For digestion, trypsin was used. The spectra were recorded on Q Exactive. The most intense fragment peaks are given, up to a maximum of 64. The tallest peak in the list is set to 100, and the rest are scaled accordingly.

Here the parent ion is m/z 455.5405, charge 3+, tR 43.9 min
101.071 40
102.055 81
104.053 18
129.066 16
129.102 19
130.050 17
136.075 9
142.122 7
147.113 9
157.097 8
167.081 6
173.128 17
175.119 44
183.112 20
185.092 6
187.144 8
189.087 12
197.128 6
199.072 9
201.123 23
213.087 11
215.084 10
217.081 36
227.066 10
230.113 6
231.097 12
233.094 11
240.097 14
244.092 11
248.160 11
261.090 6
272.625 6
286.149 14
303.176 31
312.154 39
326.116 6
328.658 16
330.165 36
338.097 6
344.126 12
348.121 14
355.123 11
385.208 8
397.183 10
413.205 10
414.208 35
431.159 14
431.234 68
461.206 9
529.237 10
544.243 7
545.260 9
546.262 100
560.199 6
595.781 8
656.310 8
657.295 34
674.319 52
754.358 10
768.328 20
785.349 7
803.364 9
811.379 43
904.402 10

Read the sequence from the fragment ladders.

Precursor at m/z 455.5405 and 3+, hence neutral mass 1363.600 Da.

From a start of water plus a proton (19.018), the y ions read from the C-terminal end:
y1 175.119: +156.101 = R
y2 303.176: +128.057 = Q
y3 431.234: +128.058 = Q
y4 546.262: +115.028 = D
y5 674.319: +128.057 = Q
y6 803.364: +129.045 = E
y7 904.402: +101.038 = T
Going from the last y ion to the whole peptide (MH+): 460.20 = an unresolved gap

b ladder, read from the N-terminal end, beginning with a proton (1.007):
b2 201.123: +200.116 = a gap that fits L/I + S, or T + V (order open)
b3 330.165: +129.042 = E
b4 461.206: +131.041 = M

What the steps support is (200.116 Da)EMTEQDQQR; they leave the rest open.

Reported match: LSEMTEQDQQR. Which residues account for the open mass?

LS weighs 200.116, for the gap of 200.116.
The peptide's calculated mass is 1363.604 Da.

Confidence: high
Assignments: y1 +R at 175.119, y2 +Q at 303.176, y3 +Q at 431.234, y4 +D at 546.262, y5 +Q at 674.319, y6 +E at 803.364, y7 +T at 904.402, b2 +LS at 201.123, b3 +E at 330.165, b4 +M at 461.206, y2-17 at 286.149, y3-17 at 414.208, y4-17 at 529.237, y5-18 at 656.310, y5-17 at 657.295, y5-18(2+) at 328.658, y6-18 at 785.349, b2-18 at 183.112, b3-18 at 312.154, b5-18 at 544.243, a2 at 173.128, int. SE-28 at 189.087, int. SE-18 at 199.072, int. TE-18 at 213.087, int. MT-18 at 215.084, int. SE at 217.081, int. TE at 231.097, int. MT at 233.094, int. QD at 244.092, int. EM at 261.090, int. SEM at 348.121, Q immonium at 101.071, E immonium at 102.055, M immonium at 104.053